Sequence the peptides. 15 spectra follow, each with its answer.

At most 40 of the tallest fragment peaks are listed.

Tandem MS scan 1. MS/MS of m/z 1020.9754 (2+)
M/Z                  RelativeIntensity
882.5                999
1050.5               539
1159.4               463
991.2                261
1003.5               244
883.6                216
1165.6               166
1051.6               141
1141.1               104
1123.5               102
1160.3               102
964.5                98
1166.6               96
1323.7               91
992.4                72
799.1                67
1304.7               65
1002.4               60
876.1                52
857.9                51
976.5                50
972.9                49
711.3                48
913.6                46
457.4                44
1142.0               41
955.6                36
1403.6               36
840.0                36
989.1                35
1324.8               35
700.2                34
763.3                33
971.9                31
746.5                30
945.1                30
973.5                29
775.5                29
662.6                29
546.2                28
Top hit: SELDGSESADPAPPSNALQR - 90%
Calculated mass: 2039.9396 Da; Error: -1.6 ppm; Intensity explained: 69%; Cleavages seen: 5 of 19; Stretches of unproven order: S1-D4, G5-E7, S8-A9, P11-A12, P13-R20
Ions assigned: b7-18 700.2; y16^2 799.1; y8 882.5; y8 M+1 883.6; b10-18 973.5; b10 991.2; y10 1050.5; y10 M+1 1051.6; b12 1159.4; b12 M+1 1160.3; y11 1165.6; y11 M+1 1166.6; y13 1323.7; y13 M+1 1324.8

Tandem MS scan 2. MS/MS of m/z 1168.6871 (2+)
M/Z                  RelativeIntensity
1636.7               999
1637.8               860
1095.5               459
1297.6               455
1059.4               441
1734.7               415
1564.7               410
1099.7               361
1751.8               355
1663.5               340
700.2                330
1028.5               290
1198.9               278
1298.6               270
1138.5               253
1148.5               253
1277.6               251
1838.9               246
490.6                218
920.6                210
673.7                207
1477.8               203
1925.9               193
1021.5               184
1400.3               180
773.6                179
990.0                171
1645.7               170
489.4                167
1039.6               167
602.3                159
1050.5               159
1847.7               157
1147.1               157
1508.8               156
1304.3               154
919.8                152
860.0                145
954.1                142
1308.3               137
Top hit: LLLASSDPEIVVAALETLAALVK - 90%
Calculated mass: 2335.3614 Da; Error: -0.8 ppm; Intensity explained: 48%; Cleavages seen: 8 of 22; Stretches of unproven order: L1-A4, P8-I10, A14-K23
Ions assigned: b7 700.2; y18^2 919.8; y20-18^2 990.0; b10-18 1021.5; y10 1028.5; b10 1039.6; y11 1099.7; b11 1138.5; y13 1297.6; y13 M+1 1298.6; y16 1636.7; y16 M+1 1637.8; y17 1751.8; y18 1838.9; y19 1925.9

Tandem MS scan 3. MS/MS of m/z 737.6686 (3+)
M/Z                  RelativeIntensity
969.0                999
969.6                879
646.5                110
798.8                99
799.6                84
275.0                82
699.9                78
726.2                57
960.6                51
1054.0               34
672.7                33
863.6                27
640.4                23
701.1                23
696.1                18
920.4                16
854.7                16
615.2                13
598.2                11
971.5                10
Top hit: NC[+57.0215]PNEPVC[+57.0215]NLC[+57.0215]NVSGHLAR - 90%
Calculated mass: 2209.9779 Da; Error: +2.7 ppm; Intensity explained: 54%; Cleavages seen: 6 of 18; Stretches of unproven order: P3-N4, P6-C8, N9-V13, S14-R19
Ions assigned: b2 275.0; b5 615.2; y6 640.4; y17^3 646.5; y18^3 699.9; y14^2 798.8; y15^2 863.6; y17^2 969.0; b8 971.5

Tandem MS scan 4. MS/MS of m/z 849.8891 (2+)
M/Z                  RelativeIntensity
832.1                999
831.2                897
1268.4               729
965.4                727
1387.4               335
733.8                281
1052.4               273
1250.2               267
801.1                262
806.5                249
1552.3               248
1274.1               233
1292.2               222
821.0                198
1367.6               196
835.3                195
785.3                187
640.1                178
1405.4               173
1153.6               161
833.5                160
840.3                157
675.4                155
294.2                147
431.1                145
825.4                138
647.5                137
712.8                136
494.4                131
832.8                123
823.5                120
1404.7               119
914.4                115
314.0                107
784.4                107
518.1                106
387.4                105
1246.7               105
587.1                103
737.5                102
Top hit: DSEVDTSSENDLLFK - 99%
Calculated mass: 1697.7632 Da; Error: +0.3 ppm; Intensity explained: 39%; Cleavages seen: 8 of 14; Stretches of unproven order: D1-E3, E9-L12, F14-K15
Ions assigned: y2 294.2; b3-18 314.0; b4 431.1; a5 518.1; y12-18^2 675.4; b8 821.0; y8 965.4; y9 1052.4; y10 1153.6; y11 1268.4; b12 1292.2; y12 1367.6; b13-18 1387.4; b13 1405.4

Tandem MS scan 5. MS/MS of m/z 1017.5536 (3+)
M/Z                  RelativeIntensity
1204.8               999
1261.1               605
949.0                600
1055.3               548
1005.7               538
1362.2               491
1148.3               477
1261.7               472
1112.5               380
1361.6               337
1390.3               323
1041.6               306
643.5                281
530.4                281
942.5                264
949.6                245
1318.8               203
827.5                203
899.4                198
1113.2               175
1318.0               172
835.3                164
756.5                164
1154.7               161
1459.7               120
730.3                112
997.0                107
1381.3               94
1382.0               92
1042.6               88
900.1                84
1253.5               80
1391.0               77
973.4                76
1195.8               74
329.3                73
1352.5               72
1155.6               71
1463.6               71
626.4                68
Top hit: HAMEIIHLLTDANPIQVIVDAIINSGPR - 99%
Calculated mass: 3049.6383 Da; Error: +0.2 ppm; Intensity explained: 77%; Cleavages seen: 11 of 27; Stretches of unproven order: H1-N13, P14-Q16, N24-S25, P27-R28
Ions assigned: y3 329.3; y5 530.4; y6-17 626.4; y6 643.5; b13^2 730.3; y7 756.5; y8 827.5; b15^2 or b23-18^3 835.3; b16^2 899.4; y9 942.5; b17^2 949.0; b18^2 1005.7; y10 1041.6; y10 M+1 1042.6; b19^2 1055.3; b20^2 1112.5; b21^2 1148.3; y11 1154.7; y11 M+1 1155.6; b22-18^2 1195.8; b22^2 1204.8; b23^2 1261.1; b25^2 1362.2; b26-18^2 1381.3; b26^2 1390.3; b13 1459.7

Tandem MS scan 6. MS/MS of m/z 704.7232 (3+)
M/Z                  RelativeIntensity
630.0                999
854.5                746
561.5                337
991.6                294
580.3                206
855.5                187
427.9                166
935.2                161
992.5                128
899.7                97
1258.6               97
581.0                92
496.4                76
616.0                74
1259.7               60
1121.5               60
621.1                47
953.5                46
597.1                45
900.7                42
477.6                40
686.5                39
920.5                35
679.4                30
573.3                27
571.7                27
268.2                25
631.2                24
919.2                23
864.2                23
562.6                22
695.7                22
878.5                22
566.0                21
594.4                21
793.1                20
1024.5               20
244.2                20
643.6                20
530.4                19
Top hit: LAQGPREPAAPAVPAQTAAAPK - 90%
Calculated mass: 2111.1487 Da; Error: -0.5 ppm; Intensity explained: 85%; Cleavages seen: 8 of 21; Stretches of unproven order: L1-A9, P14-A18, P21-K22
Ions assigned: y2 244.2; y9^2 427.9; b10^2 496.4; y12^2 561.5; b12^2 580.3; y13^2 597.1; b13^2 630.0; y9 854.5; y9 M+1 855.5; b18^2 864.2; b19^2 899.7; b9 920.5; b20^2 935.2; y10 953.5; b10 991.6; b10 M+1 992.5; y11 1024.5; y12 1121.5; b13 1258.6; b13 M+1 1259.7

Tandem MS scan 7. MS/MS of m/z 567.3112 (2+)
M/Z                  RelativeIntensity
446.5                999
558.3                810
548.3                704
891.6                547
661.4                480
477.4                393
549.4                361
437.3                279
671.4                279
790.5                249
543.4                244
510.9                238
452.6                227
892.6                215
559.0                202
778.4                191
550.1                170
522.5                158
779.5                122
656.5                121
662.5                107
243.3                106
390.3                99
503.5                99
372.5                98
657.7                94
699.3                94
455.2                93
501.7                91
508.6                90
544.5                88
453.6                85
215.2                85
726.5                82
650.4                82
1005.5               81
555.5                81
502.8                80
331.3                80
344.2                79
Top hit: LETELASSKR - 99%
Calculated mass: 1132.6088 Da; Error: -0.8 ppm; Intensity explained: 61%; Cleavages seen: 7 of 9; Stretches of unproven order: S8-R10
Ions assigned: a2 215.2; b2 243.3; y6^2 331.3; b3 344.2; y3 390.3; y8^2 446.5; b4-18 455.2; y4 477.4; y9^2 510.9; y5 548.3; precursor-18^2 558.3; y6 661.4; y6 M+1 662.5; b7-18 726.5; y7 790.5; y8 891.6; y8 M+1 892.6

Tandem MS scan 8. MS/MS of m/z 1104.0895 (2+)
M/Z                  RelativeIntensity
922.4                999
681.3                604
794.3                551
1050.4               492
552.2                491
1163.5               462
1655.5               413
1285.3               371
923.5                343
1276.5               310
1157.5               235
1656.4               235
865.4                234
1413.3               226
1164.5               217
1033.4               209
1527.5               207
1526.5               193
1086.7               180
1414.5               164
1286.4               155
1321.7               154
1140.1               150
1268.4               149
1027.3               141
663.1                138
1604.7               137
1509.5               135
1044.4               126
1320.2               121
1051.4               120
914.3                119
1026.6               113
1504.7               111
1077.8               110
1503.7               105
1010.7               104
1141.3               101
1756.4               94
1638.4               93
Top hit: FNEIVTNLLLQGALETFER - 99%
Calculated mass: 2206.1634 Da; Error: +0.5 ppm; Intensity explained: 75%; Cleavages seen: 10 of 18; Stretches of unproven order: F1-V5, N7-L8, T16-R19
Ions assigned: y4 552.2; y5-18 663.1; y5 681.3; y6 794.3; y7 865.4; b8-17 914.3; y8 922.4; y8 M+1 923.5; b9-18 1026.6; b9-17 1027.3; y9-17 1033.4; b9 1044.4; y9 1050.4; y9 M+1 1051.4; b10 1157.5; y10 1163.5; y10 M+1 1164.5; y11 1276.5; b11 1285.3; b11 M+1 1286.4; y13 1503.7; y13 M+1 1504.7; b14 1526.5; b14 M+1 1527.5; y14 1604.7

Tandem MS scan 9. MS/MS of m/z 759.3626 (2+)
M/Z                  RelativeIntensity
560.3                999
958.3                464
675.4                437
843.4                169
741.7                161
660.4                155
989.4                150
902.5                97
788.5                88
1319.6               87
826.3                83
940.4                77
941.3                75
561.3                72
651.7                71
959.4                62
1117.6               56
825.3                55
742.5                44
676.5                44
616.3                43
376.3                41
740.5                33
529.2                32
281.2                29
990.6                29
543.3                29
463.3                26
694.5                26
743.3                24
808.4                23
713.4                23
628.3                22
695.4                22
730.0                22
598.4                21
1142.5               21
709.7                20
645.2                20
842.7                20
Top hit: VVSDQSNLDPSSNR - 99%
Calculated mass: 1516.7118 Da; Error: -0.7 ppm; Intensity explained: 85%; Cleavages seen: 9 of 13; Stretches of unproven order: S3-D4, S12-R14
Ions assigned: y3 376.3; y4 463.3; b5 529.2; y5-17 543.3; y5 560.3; y5 M+1 561.3; b6-18 598.4; b6 616.3; y12^2 660.4; y6 675.4; y6 M+1 676.5; b7-17 713.4; y7 788.5; b8-18 825.3; b8-17 826.3; b8 843.4; y8 902.5; b9-18 940.4; b9 958.3; b9 M+1 959.4; y9 989.4; y9 M+1 990.6; y10 1117.6; b11 1142.5; y12 1319.6

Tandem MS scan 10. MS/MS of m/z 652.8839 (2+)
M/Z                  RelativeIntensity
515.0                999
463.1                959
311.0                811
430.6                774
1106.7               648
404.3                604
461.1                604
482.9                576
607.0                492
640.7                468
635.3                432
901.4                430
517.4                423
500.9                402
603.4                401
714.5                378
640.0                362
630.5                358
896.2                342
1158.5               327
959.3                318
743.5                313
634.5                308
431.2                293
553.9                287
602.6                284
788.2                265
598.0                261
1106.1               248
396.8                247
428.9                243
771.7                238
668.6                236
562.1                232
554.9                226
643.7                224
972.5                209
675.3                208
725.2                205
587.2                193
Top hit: VVFDTLLLAWK - 99%
Calculated mass: 1303.7540 Da; Error: -0.6 ppm; Intensity explained: 34%; Cleavages seen: 10 of 10; Stretches of unproven order: none
Ions assigned: y3 404.3; b4 461.1; y4 517.4; y9^2 553.9; y10^2 603.4; y5 630.5; b6 675.3; y6 743.5; b7 788.2; b8 901.4; y8 959.3; b9 972.5; y9 1106.7; b10 1158.5

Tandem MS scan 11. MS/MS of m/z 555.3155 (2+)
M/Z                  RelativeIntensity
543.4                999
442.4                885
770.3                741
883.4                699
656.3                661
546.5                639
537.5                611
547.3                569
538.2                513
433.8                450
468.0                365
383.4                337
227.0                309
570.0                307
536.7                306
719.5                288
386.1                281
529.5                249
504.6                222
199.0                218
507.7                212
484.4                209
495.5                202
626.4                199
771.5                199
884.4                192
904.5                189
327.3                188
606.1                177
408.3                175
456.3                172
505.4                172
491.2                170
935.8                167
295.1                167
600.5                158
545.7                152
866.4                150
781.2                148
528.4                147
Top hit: LLLNLC[+57.0215]AHR - 99%
Calculated mass: 1108.6175 Da; Error: -1.0 ppm; Intensity explained: 47%; Cleavages seen: 5 of 8; Stretches of unproven order: A7-R9
Ions assigned: a2 199.0; b2 227.0; y2-17 295.1; y3 383.4; y7^2 442.4; y4 543.4; precursor-18^2 546.5; y5 656.3; y6 770.3; y6 M+1 771.5; y7-17 866.4; y7 883.4; y7 M+1 884.4

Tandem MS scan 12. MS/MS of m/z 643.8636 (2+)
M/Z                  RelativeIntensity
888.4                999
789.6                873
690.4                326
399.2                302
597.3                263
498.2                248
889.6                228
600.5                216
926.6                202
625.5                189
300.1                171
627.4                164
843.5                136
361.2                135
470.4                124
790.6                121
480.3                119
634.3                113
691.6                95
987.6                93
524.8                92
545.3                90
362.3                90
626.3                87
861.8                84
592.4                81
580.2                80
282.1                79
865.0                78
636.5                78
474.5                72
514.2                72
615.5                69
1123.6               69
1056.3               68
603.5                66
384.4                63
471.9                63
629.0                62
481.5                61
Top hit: SPDVVVSELLTK - 99%
Calculated mass: 1285.7129 Da; Error: -0.2 ppm; Intensity explained: 68%; Cleavages seen: 7 of 11; Stretches of unproven order: P2-D3, E8-L9, L10-K12
Ions assigned: b3-18 282.1; b3 300.1; y3 361.2; b4 399.2; b5-18 480.3; b5 498.2; b6 597.3; y11^2 600.5; y5 603.5; y6 690.4; y7 789.6; y7 M+1 790.6; y8 888.4; y8 M+1 889.6; b9 926.6; y9 987.6; b11-17 1123.6

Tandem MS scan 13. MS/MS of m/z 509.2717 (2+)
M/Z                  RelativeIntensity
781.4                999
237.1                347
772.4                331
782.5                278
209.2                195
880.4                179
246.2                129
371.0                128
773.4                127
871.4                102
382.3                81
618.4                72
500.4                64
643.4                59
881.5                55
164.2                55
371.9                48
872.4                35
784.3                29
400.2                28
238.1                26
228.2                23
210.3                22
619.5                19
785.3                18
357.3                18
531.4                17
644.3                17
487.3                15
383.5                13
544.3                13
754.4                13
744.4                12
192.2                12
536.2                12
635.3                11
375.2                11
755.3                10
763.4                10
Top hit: HVYSGVEVK - 99%
Calculated mass: 1016.5291 Da; Error: -0.2 ppm; Intensity explained: 87%; Cleavages seen: 7 of 8; Stretches of unproven order: G5-V6
Ions assigned: a2 209.2; y2-18 228.2; b2 237.1; y2 246.2; b3-18 or y7-18^2 382.3; b3 400.2; b4 487.3; precursor-18^2 500.4; y6 618.4; y6 M+1 619.5; b6 643.4; b6 M+1 644.3; b7 772.4; b7 M+1 773.4; y7 781.4; y7 M+1 782.5; b8 871.4; b8 M+1 872.4; y8 880.4; y8 M+1 881.5

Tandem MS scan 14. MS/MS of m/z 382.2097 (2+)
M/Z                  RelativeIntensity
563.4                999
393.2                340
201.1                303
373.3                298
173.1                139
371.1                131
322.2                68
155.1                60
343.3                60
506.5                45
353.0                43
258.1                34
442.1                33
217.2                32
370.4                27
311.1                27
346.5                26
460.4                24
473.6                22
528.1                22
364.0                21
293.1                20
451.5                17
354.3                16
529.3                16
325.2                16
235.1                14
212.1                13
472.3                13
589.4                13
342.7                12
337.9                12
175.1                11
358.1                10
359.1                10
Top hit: AEGIAFR - 99%
Calculated mass: 762.4024 Da; Error: +3.2 ppm; Intensity explained: 80%; Cleavages seen: 4 of 6; Stretches of unproven order: A1-E2, F6-R7
Ions assigned: a2 173.1; b2 201.1; b3 258.1; y2 322.2; b4 371.1; precursor-18^2 373.3; y3 393.2; b5 442.1; y5 563.4

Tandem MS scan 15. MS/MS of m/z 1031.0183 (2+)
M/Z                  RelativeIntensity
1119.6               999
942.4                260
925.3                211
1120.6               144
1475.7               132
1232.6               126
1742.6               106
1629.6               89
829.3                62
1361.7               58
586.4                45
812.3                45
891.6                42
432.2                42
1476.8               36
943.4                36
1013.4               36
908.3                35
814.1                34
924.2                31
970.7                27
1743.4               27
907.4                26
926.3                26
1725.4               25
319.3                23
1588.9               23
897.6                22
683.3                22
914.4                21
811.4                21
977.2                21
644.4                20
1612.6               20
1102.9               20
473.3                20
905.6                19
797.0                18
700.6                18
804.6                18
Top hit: LC[+57.0215]QAINEIPMSC[+57.0215]LVIGSR - 99%
Calculated mass: 2060.0217 Da; Error: +0.2 ppm; Intensity explained: 89%; Cleavages seen: 10 of 17; Stretches of unproven order: L1-A4, P9-M10, L13-V14, G16-R18
Ions assigned: y3 319.3; y4 432.2; b4 473.3; b5 586.4; y6 644.4; b6-17 683.3; y7 804.6; b7-18 811.4; b7-17 812.3; b7 829.3; y8 891.6; a8 914.4; b8-17 925.3; b8-17 M+1 926.3; b8 942.4; b8 M+1 943.4; y10 1119.6; y10 M+1 1120.6; y11 1232.6; y12 1361.7; y13 1475.7; y13 M+1 1476.8; y14 1588.9; b14-17 1612.6; b14 1629.6; b15 1742.6; b15 M+1 1743.4

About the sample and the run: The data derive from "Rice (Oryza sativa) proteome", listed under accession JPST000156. Species sampled: Oryza sativa. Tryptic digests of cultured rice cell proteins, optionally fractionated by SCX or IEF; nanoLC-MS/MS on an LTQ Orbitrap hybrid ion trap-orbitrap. Digested with trypsin. The data come from LTQ Orbitrap. Fragment tolerance: 0.5 m/z.